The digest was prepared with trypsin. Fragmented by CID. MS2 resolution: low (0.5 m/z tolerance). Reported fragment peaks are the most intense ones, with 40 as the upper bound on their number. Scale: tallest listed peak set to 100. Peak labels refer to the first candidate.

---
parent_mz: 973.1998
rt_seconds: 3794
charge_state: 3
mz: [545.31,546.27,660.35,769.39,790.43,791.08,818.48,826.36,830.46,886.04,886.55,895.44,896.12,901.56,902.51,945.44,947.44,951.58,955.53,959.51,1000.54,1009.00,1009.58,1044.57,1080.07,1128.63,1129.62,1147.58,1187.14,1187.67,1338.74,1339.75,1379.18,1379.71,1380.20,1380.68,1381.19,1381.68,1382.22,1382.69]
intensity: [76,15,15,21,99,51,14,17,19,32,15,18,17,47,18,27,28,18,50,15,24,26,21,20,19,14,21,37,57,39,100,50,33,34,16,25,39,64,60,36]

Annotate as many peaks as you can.
1338.74 → y13
790.43 → b8++ or a4
545.31 → y5
1187.14 → b16++
1339.75 → y13 isotope
901.56 → y9
1147.58 → b7
886.04 → y14++
947.44 → b5
1009.00 → b12++
1000.54 → y10 or b6-H2O
1129.62 → b15++ or b7-H2O
1044.57 → b13++
830.46 → y8
1080.07 → b14++
895.44 → b10++
902.51 → y9 isotope
959.51 → b11++
546.27 → y5 isotope
660.35 → y6
818.48 → b4
1128.63 → y11

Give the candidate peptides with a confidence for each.
1. [+304.2071]-QQQEEAEK[+304.2071]PLQVAAVDSSVPR, 0.99

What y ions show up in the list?
y5, y6, y8, y9, y11, y13 and y14.

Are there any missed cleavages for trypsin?
Zero.